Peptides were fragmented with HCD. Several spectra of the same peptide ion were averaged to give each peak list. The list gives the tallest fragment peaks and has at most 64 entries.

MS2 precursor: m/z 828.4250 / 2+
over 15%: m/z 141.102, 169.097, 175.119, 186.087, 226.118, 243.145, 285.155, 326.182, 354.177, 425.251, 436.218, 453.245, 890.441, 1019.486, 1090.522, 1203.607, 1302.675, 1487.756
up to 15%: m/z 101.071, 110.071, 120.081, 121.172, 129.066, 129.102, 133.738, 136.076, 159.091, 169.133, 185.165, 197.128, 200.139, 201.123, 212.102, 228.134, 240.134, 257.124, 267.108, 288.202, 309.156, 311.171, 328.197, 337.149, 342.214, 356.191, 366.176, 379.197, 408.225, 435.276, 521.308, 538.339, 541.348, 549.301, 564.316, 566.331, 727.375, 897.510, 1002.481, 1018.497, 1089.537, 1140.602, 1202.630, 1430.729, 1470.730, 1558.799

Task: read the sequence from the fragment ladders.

The neutral mass of the precursor (m/z 828.4250, 2+) is 1654.835 Da.

y series, C-terminal end first, starting from the mass of water plus a proton (19.018):
y1 175.119: +156.101 = R
y2 288.202: +113.083 = L/I
y3 435.276: +147.074 = F
y4 564.316: +129.040 = E
y5 727.375: +163.059 = Y
y6 890.441: +163.066 = Y
y7 1019.486: +129.045 = possibly E
y8 1090.522: +71.036 = A
y9 1203.607: +113.085 = L/I
y10 1302.675: +99.068 = V
y11 1430.729: +128.054 = Q
y12 1487.756: +57.027 = G
y13 1558.799: +71.043 = A
Intact peptide (MH+) less the final y ion: 97.04 = P

The b series goes from the N-terminus, and its starting value is a proton (1.007):
b2 169.097: +168.090 = a gap (could be A + P, in either order)
b3 226.118: +57.021 = G
b4 354.177: +128.059 = Q
b5 453.245: +99.068 = V
b6 566.331: +113.086 = L/I

Combined: PAGQVLA[129.045]YYEFLR. These steps give only the mass of each gap. L is written for L/I.

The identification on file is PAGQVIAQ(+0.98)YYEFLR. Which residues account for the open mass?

Q(+0.98) weighs 129.043, for the gap of 129.045.
Calculated mass 1654.836 Da; observed 1654.835 Da.

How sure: 99%
Assigned peaks: imm(Q) 101.071, imm(F) 120.081, internal-AG 129.066, imm(Y) 136.076, a2 141.102, b2 169.097, y1 175.119, internal-GQ 186.087, internal-QV-CO 200.139, b3 226.118, internal-QV 228.134, internal-AGQ 257.124, internal-GQV 285.155, y2 288.202, a4 326.182, b4-NH3 337.149, b4 354.177, internal-AGQV 356.191, a5 425.251, y3 435.276, b5-NH3 436.218, b5 453.245, a6 538.339, b6-NH3 549.301, y4 564.316, b6 566.331, y5 727.375, y6 890.441, y7 1019.486, y8 1090.522, y9 1203.607, y10 1302.675, y11 1430.729, y12-NH3 1470.730, y12 1487.756, y13 1558.799